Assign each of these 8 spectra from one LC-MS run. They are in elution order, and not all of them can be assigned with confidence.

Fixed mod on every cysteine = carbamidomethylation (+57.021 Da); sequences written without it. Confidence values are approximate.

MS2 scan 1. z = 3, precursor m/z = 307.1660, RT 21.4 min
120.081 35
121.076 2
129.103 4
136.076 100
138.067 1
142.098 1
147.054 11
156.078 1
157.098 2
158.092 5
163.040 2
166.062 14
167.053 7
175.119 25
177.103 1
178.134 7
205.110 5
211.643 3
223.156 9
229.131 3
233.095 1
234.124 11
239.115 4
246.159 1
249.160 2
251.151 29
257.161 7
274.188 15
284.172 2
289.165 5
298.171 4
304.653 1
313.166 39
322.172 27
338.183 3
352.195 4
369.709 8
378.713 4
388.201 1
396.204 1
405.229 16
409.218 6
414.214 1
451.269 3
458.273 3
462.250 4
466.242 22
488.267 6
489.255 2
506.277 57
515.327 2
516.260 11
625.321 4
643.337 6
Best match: YLHTMVR (confidence 99%)
Monoisotopic mass: 918.4746 Da
Taxon: Brucella abortus
Order not shown by the fragments: none
Annotation:
120.081 35 ?
121.076 2 ?
129.103 4 ?
136.076 100 immonium Y
138.067 1 ?
142.098 1 ?
147.054 11 ?
156.078 1 ?
157.098 2 ?
158.092 5 y1-NH3+
163.040 2 ?
166.062 14 ?
167.053 7 ?
175.119 25 y1+
177.103 1 ?
178.134 7 ?
205.110 5 ?
211.643 3 ?
223.156 9 int(LH-CO)
229.131 3 ?
233.095 1 int(TM)
234.124 11 ?
239.115 4 int(HT)
246.159 1 ?
249.160 2 a2+
251.151 29 int(LH)
257.161 7 y2-NH3+
274.188 15 y2+
284.172 2 ?
289.165 5 ?
298.171 4 ?
304.653 1 ?
313.166 39 y5-H2O++
322.172 27 y5++
338.183 3 ?
352.195 4 ?
369.709 8 y6-H2O++
378.713 4 y6++
388.201 1 y3-NH3+
396.204 1 b3-H2O+
405.229 16 y3+
409.218 6 ?
414.214 1 b3+
451.269 3 ?
458.273 3 ?
462.250 4 ?
466.242 22 ?
488.267 6 y4-H2O+
489.255 2 y4-NH3+
506.277 57 y4+
515.327 2 ?
516.260 11 ?
625.321 4 y5-H2O+
643.337 6 y5+

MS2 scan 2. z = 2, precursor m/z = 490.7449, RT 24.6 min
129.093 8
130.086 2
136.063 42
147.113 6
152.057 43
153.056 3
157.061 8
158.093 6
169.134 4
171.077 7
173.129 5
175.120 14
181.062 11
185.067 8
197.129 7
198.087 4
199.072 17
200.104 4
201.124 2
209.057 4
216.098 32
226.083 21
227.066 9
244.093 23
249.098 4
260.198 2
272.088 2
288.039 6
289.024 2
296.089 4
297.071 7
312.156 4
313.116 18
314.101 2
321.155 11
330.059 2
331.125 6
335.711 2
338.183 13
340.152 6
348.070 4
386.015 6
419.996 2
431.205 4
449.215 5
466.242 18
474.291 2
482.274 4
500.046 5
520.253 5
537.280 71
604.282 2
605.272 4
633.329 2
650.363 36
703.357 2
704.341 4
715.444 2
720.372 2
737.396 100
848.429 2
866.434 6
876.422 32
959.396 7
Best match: NESIAQYR (confidence 99%)
Monoisotopic mass: 979.4723 Da
Taxon: Brucella abortus
Order not shown by the fragments: none
Annotation:
129.093 8 ?
130.086 2 ?
136.063 42 ?
147.113 6 ?
152.057 43 ?
153.056 3 ?
157.061 8 ?
158.093 6 y1-NH3+
169.134 4 ?
171.077 7 ?
173.129 5 int(SI-CO)
175.120 14 y1+
181.062 11 ?
185.067 8 ?
197.129 7 ?
198.087 4 ?
199.072 17 ?
200.104 4 int(AQ)
201.124 2 int(SI)
209.057 4 ?
216.098 32 a2+
226.083 21 b2-H2O+
227.066 9 b2-NH3+
244.093 23 b2+
249.098 4 ?
260.198 2 ?
272.088 2 ?
288.039 6 ?
289.024 2 ?
296.089 4 ?
297.071 7 ?
312.156 4 ?
313.116 18 b3-H2O+
314.101 2 b3-NH3+
321.155 11 y2-NH3+
330.059 2 ?
331.125 6 b3+
335.711 2 ?
338.183 13 y2+
340.152 6 ?
348.070 4 ?
386.015 6 ?
419.996 2 ?
431.205 4 ?
449.215 5 y3-NH3+
466.242 18 y3+
474.291 2 ?
482.274 4 ?
500.046 5 ?
520.253 5 y4-NH3+
537.280 71 y4+
604.282 2 ?
605.272 4 ?
633.329 2 ?
650.363 36 y5+
703.357 2 ?
704.341 4 ?
715.444 2 ?
720.372 2 y6-NH3+
737.396 100 y6+
848.429 2 y7-H2O+
866.434 6 y7+
876.422 32 ?
959.396 7 ?

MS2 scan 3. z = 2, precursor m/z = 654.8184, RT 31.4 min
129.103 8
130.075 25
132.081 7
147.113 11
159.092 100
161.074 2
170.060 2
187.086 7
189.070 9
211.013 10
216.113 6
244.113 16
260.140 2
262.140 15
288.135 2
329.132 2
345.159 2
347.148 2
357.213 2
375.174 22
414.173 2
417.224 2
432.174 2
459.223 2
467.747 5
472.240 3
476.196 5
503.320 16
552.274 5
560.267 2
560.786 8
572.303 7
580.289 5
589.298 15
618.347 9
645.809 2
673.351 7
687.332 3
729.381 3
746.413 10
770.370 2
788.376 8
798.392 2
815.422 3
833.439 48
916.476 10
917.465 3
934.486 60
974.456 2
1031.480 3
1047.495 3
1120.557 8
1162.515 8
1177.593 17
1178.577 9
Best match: MGWTSQDKLDK (confidence 99%)
Monoisotopic mass: 1307.6180 Da
Taxon: Brucella abortus
Order not shown by the fragments: K8-L9
Annotation:
129.103 8 y1-H2O+
130.075 25 ?
132.081 7 ?
147.113 11 y1+
159.092 100 immonium W
161.074 2 a2+
170.060 2 ?
187.086 7 ?
189.070 9 b2+
211.013 10 ?
216.113 6 ?
244.113 16 ?
260.140 2 int(WT-CO)
262.140 15 y2+
288.135 2 int(WT)
329.132 2 ?
345.159 2 int(GWT)
347.148 2 ?
357.213 2 y3-H2O+
375.174 22 ?
414.173 2 ?
417.224 2 y7++
432.174 2 int(TSQD)
459.223 2 int(SQDK)
467.747 5 y8++
472.240 3 int(DKLD)
476.196 5 b4+
503.320 16 y4+
552.274 5 y9-NH3++
560.267 2 ?
560.786 8 y9++
572.303 7 ?
580.289 5 y10-H2O++
589.298 15 y10++
618.347 9 y5+
645.809 2 p-H2O++
673.351 7 ?
687.332 3 ?
729.381 3 y6-NH3+
746.413 10 y6+
770.370 2 ?
788.376 8 ?
798.392 2 ?
815.422 3 y7-H2O+
833.439 48 y7+
916.476 10 y8-H2O+
917.465 3 y8-NH3+
934.486 60 y8+
974.456 2 ?
1031.480 3 ?
1047.495 3 b9+
1120.557 8 y9+
1162.515 8 b10+
1177.593 17 y10+
1178.577 9 ?

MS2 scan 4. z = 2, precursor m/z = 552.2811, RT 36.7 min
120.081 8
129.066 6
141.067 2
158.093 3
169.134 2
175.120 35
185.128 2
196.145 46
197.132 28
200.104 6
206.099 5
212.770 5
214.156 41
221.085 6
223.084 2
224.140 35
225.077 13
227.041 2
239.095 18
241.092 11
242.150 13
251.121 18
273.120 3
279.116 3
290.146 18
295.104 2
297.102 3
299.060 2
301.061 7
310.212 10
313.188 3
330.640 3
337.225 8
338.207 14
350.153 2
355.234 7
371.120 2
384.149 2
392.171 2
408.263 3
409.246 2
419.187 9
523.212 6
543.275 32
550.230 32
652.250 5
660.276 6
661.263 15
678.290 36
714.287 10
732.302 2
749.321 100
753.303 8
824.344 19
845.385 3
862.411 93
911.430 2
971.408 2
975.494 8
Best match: QLIAQMEDR (confidence 99%)
Monoisotopic mass: 1102.5441 Da
Taxon: Brucella abortus
Order not shown by the fragments: none
Annotation:
120.081 8 ?
129.066 6 ?
141.067 2 ?
158.093 3 y1-NH3+
169.134 2 ?
175.120 35 y1+
185.128 2 int(IA)
196.145 46 ?
197.132 28 ?
200.104 6 int(AQ)
206.099 5 ?
212.770 5 ?
214.156 41 a2+
221.085 6 ?
223.084 2 ?
224.140 35 b2-H2O+
225.077 13 ?
227.041 2 ?
239.095 18 ?
241.092 11 ?
242.150 13 b2+
251.121 18 ?
273.120 3 y2-NH3+
279.116 3 ?
290.146 18 y2+
295.104 2 ?
297.102 3 ?
299.060 2 ?
301.061 7 ?
310.212 10 ?
313.188 3 int(IAQ)
330.640 3 y5-H2O++
337.225 8 b3-H2O+
338.207 14 b3-NH3+
350.153 2 ?
355.234 7 b3+
371.120 2 ?
384.149 2 ?
392.171 2 ?
408.263 3 b4-H2O+
409.246 2 b4-NH3+
419.187 9 y3+
523.212 6 ?
543.275 32 p-H2O++
550.230 32 y4+
652.250 5 ?
660.276 6 y5-H2O+
661.263 15 y5-NH3+
678.290 36 y5+
714.287 10 ?
732.302 2 y6-NH3+
749.321 100 y6+
753.303 8 ?
824.344 19 ?
845.385 3 y7-NH3+
862.411 93 y7+
911.430 2 b8-H2O+
971.408 2 ?
975.494 8 y8+

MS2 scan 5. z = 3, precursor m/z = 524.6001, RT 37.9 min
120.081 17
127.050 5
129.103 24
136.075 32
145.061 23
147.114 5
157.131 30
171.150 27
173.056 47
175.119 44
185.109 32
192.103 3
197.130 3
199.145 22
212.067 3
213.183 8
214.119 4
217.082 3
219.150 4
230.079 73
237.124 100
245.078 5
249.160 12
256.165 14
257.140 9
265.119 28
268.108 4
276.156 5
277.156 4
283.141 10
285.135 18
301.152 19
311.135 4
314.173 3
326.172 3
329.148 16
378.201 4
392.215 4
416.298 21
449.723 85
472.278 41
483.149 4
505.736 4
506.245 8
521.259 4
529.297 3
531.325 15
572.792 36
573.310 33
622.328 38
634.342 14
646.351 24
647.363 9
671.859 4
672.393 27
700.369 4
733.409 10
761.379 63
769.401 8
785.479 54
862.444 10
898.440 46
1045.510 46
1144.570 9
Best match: DGGVVVFHDDDLKR (confidence 99%)
Monoisotopic mass: 1570.7740 Da
Taxon: Brucella abortus
Order not shown by the fragments: D1-G2, L12-K13
Annotation:
120.081 17 immonium F
127.050 5 ?
129.103 24 ?
136.075 32 ?
145.061 23 a2+
147.114 5 ?
157.131 30 ?
171.150 27 int(VV-CO)
173.056 47 b2+
175.119 44 y1+
185.109 32 ?
192.103 3 ?
197.130 3 ?
199.145 22 int(VV)
212.067 3 b3-H2O+
213.183 8 ?
214.119 4 int(GGV)
217.082 3 ?
219.150 4 ?
230.079 73 b3+
237.124 100 ?
245.078 5 ?
249.160 12 ?
256.165 14 int(GVV)
257.140 9 int(FH-CO)
265.119 28 ?
268.108 4 ?
276.156 5 ?
277.156 4 ?
283.141 10 ?
285.135 18 int(FH)
301.152 19 a4+
311.135 4 b4-H2O+
314.173 3 ?
326.172 3 ?
329.148 16 b4+
378.201 4 ?
392.215 4 ?
416.298 21 y3+
449.723 85 y7++
472.278 41 ?
483.149 4 int(HDDD)
505.736 4 ?
506.245 8 ?
521.259 4 ?
529.297 3 ?
531.325 15 y4+
572.792 36 y9++
573.310 33 ?
622.328 38 y10++
634.342 14 ?
646.351 24 y5+
647.363 9 ?
671.859 4 y11++
672.393 27 ?
700.369 4 y12++
733.409 10 ?
761.379 63 y6+
769.401 8 ?
785.479 54 ?
862.444 10 ?
898.440 46 y7+
1045.510 46 y8+
1144.570 9 y9+
Apparently also in the isolation window: TYLVTPVEK (2+, m/z 525.30): 147.114 y1+, 265.119 b2+, 276.156 y2+, 378.201 b3+, 472.278 y4+, 672.393 y6+, 785.479 y7+

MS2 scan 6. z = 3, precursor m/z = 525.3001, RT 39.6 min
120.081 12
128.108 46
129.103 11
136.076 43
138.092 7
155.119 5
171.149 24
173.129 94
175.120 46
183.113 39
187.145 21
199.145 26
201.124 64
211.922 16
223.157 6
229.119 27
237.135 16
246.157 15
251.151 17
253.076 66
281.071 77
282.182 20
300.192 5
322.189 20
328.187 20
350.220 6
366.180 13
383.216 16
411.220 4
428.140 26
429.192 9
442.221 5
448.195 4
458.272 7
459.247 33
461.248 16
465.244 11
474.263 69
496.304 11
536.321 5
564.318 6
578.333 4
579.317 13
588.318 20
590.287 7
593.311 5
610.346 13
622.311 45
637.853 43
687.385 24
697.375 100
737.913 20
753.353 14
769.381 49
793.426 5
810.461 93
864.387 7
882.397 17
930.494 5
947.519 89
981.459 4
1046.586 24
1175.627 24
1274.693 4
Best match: VTVVEVHLSNIHAR (confidence 99%)
Monoisotopic mass: 1572.8736 Da
Taxon: Brucella abortus
Order not shown by the fragments: none
Annotation:
120.081 12 ?
128.108 46 ?
129.103 11 ?
136.076 43 ?
138.092 7 ?
155.119 5 ?
171.149 24 int(VV-CO)
173.129 94 a2+
175.120 46 y1+
183.113 39 b2-H2O+
187.145 21 ?
199.145 26 int(VV)
201.124 64 b2+
211.922 16 ?
223.157 6 int(HL-CO)
229.119 27 int(VE)
237.135 16 int(VH)
246.157 15 y2+
251.151 17 int(HL)
253.076 66 ?
281.071 77 ?
282.182 20 b3-H2O+
300.192 5 b3+
322.189 20 int(IHA)
328.187 20 int(VVE)
350.220 6 int(VHL)
366.180 13 int(EVH)
383.216 16 y3+
411.220 4 ?
428.140 26 ?
429.192 9 ?
442.221 5 ?
448.195 4 ?
458.272 7 ?
459.247 33 ?
461.248 16 ?
465.244 11 int(VEVH)
474.263 69 y8++
496.304 11 y4+
536.321 5 ?
564.318 6 ?
578.333 4 ?
579.317 13 y10-H2O++
588.318 20 y10++
590.287 7 ?
593.311 5 y5-NH3+
610.346 13 y5+
622.311 45 ?
637.853 43 y11++
687.385 24 y12++
697.375 100 y6+
737.913 20 y13++
753.353 14 ?
769.381 49 ?
793.426 5 y7-NH3+
810.461 93 y7+
864.387 7 ?
882.397 17 ?
930.494 5 y8-NH3+
947.519 89 y8+
981.459 4 ?
1046.586 24 y9+
1175.627 24 y10+
1274.693 4 y11+

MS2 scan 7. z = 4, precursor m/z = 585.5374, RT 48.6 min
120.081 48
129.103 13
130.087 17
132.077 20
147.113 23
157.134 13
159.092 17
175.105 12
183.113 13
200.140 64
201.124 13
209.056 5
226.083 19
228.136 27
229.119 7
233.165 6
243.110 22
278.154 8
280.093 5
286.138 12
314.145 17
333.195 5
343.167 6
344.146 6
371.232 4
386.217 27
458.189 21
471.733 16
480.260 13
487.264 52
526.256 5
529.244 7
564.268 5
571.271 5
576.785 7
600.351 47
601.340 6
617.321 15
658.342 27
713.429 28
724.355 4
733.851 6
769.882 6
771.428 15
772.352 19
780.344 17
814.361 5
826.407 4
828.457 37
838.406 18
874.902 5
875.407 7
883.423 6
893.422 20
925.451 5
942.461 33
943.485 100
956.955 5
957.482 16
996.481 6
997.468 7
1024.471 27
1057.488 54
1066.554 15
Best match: NQALFNNAGQHYNHIHFWK (confidence 99%)
Monoisotopic mass: 2338.1144 Da
Taxon: Brucella abortus
Order not shown by the fragments: N1-Q2, N7-A8, G9-I15
Annotation:
120.081 48 immonium F
129.103 13 y1-H2O+
130.087 17 y1-NH3+
132.077 20 ?
147.113 23 y1+
157.134 13 ?
159.092 17 immonium W
175.105 12 ?
183.113 13 ?
200.140 64 ?
201.124 13 ?
209.056 5 ?
226.083 19 b2-NH3+
228.136 27 ?
229.119 7 ?
233.165 6 ?
243.110 22 b2+
278.154 8 ?
280.093 5 ?
286.138 12 ?
314.145 17 b3+
333.195 5 y2+
343.167 6 ?
344.146 6 ?
371.232 4 ?
386.217 27 ?
458.189 21 ?
471.733 16 ?
480.260 13 y3+
487.264 52 ?
526.256 5 ?
529.244 7 ?
564.268 5 y8-NH3++
571.271 5 ?
576.785 7 ?
600.351 47 ?
601.340 6 ?
617.321 15 y4+
658.342 27 ?
713.429 28 ?
724.355 4 ?
733.851 6 y11++
769.882 6 ?
771.428 15 ?
772.352 19 ?
780.344 17 ?
814.361 5 ?
826.407 4 y13++
828.457 37 ?
838.406 18 ?
874.902 5 y14-NH3++
875.407 7 y14-NH3++ M+1
883.423 6 y14++
893.422 20 ?
925.451 5 ?
942.461 33 ?
943.485 100 ?
956.955 5 y15++
957.482 16 ?
996.481 6 ?
997.468 7 ?
1024.471 27 ?
1057.488 54 ?
1066.554 15 ?
Apparently also in the isolation window: NLDDLITPNR (2+, m/z 585.81): 228.136 b2+, 386.217 y3+, 458.189 b4+, 487.264 y4+, 571.271 b5+, 600.351 y5+, 713.429 y6+, 828.457 y7+, 943.485 y8+

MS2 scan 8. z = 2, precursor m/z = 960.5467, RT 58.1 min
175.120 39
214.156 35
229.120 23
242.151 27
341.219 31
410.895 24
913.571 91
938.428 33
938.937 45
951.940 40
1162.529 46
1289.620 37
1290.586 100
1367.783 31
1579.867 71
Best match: QIVPDPTGQAPGTIVVSLK (confidence 60%)
Annotation:
175.120 39 ?
214.156 35 a2+
229.120 23 ?
242.151 27 b2+
341.219 31 b3+
410.895 24 ?
913.571 91 y9+
938.428 33 ?
938.937 45 ?
951.940 40 ?
1162.529 46 ?
1289.620 37 ?
1290.586 100 ?
1367.783 31 y14+
1579.867 71 y16+

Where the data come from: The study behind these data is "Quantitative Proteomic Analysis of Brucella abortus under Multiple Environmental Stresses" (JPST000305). Derived from Brucella abortus. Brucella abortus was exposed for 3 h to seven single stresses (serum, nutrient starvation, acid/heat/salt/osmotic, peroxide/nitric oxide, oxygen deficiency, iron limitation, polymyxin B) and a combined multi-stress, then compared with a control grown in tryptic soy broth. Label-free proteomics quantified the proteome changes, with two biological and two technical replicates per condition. Cells were washed, sonicated in lysis buffer, then proteins were reduced, alkylated and trypsin-digested in solution. Nano-LC C18, 195 min gradient, Q Exactive HF, data-dependent top-15 HCD, label-free quantification with Proteome Discoverer/SEQUEST. The digesting enzyme was trypsin.